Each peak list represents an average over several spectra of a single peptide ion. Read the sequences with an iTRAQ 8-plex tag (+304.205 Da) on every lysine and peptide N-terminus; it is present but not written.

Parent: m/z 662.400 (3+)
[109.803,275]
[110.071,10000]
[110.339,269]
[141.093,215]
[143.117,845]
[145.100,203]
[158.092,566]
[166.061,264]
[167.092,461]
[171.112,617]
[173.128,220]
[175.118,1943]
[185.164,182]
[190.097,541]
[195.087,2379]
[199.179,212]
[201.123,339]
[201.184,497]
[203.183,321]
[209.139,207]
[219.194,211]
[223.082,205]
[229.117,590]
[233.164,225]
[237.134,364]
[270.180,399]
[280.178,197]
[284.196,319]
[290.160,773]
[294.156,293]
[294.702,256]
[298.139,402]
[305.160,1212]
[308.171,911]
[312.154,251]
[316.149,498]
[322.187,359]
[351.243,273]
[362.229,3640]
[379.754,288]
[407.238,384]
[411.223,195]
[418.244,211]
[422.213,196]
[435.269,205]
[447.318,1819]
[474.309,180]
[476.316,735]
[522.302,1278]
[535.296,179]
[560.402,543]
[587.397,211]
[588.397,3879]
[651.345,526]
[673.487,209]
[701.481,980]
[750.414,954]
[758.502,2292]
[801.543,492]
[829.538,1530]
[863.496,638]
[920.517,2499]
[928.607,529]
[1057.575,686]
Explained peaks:
175.118 y1 +R
322.187 y2 +F
435.269 y3 +L
522.302 y4 +S
651.345 y5 +E
750.414 y6 +V
863.496 y7 +I
920.517 y8 +G
1057.575 y9 +H
362.229 b1 +G
588.397 b3 +IL
701.481 b4 +L
758.502 b5 +G
829.538 b6 +A
928.607 b7 +V
158.092 y1-NH3
305.160 y2-NH3
418.244 y3-NH3
447.318 a2
560.402 a3
673.487 a4
801.543 a6
143.117 internal LG-CO
167.092 internal HG-CO
171.112 internal LG
173.128 internal SL-CO
195.087 internal HG
201.123 internal SL
209.139 internal VH-CO
229.117 internal VE
237.134 internal VH
270.180 internal GIV
284.196 internal LLG
294.156 internal VHG
298.139 internal VES-H2O
308.171 internal AVH
316.149 internal VES
407.238 internal VHGI
110.071 immonium H
Candidates:
* GILLGAVHGIVESLFR [near certain, 99%]
Mods: only the fixed ones; Formula: C85[13C]7H153N24[15N]O23; Monoisotopic mass: 1984.1776 Da; Backbone bonds with an ion: 14 of 15; From protein: Ketol-acid reductoisomerase, chloroplastic (At3g58610, Q05758); Location: 315-330

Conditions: organism=Arabidopsis thaliana. The data were collected using HCD fragmentation.